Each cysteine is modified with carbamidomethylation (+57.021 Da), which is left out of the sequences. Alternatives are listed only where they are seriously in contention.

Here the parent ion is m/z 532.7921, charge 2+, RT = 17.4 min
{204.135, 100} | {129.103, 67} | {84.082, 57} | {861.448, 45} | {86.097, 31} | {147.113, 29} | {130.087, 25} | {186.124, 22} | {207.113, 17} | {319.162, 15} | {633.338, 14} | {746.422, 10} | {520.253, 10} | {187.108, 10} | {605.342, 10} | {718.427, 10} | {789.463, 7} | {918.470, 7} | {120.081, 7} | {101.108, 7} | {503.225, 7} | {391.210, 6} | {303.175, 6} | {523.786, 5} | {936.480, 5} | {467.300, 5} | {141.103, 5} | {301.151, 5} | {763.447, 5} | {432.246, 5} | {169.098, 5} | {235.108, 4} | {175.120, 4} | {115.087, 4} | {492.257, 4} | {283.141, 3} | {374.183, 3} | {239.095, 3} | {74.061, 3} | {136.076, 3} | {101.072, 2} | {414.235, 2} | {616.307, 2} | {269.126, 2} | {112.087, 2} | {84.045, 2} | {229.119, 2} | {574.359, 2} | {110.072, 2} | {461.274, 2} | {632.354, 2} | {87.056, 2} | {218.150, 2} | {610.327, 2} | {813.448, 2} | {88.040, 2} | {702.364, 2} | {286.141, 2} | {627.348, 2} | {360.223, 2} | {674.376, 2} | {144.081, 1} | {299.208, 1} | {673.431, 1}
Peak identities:
147.113: y1
204.135: y2
319.162: y3
432.246: y4
674.376: y6
235.108: b2
391.210: b3
520.253: b4
633.338: b5
746.422: b6
861.448: b7
918.470: b8
129.103: y1-H2O
130.087: y1-NH3
187.108: y2-NH3
301.151: y3-H2O
414.235: y4-H2O
813.448: y7-NH3
374.183: b3-NH3
503.225: b4-NH3
616.307: b5-NH3
207.113: a2
492.257: a4
605.342: a5
718.427: a6
523.786: p-H2O++
229.119: int LD
286.141: int LDG
84.045: imm E-H2O
84.082: imm K-NH3
86.097: imm L/I
88.040: imm D
101.108: imm K
112.087: imm R-NH3
120.081: imm F
Top hit: SFREILDGK
ID confidence: 0.99
PTMs: none; Formula: C47H77N13O15; Theoretical neutral mass: 1063.5662 Da; Precursor mass error: +3.2 ppm; Share of listed intensity explained: 83%; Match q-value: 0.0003; Source protein: ATP synthase subunit beta (atpD, A0A0K2G7Z8); Precursor neutral mass: 1063.570 Da; Order not fixed by the main ion series: S1-F2
Further peaks fit a co-eluting peptide: KGLPAPM[+15.9949]NTVLTAAAK, charge 3, m/z 533.64; its peaks: b2 186.124, y2 218.150, b3 299.208, y4 360.223, y5 461.274, b5 467.300, y6 574.359

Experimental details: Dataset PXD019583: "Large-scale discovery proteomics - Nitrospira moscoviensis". organism=Nitrospira moscoviensis. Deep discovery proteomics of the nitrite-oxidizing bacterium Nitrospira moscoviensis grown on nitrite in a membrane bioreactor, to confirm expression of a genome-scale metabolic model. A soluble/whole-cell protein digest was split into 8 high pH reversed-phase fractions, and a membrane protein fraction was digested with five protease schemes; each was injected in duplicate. Proteolysis was carried out with trypsin. The spectra were recorded on Q Exactive.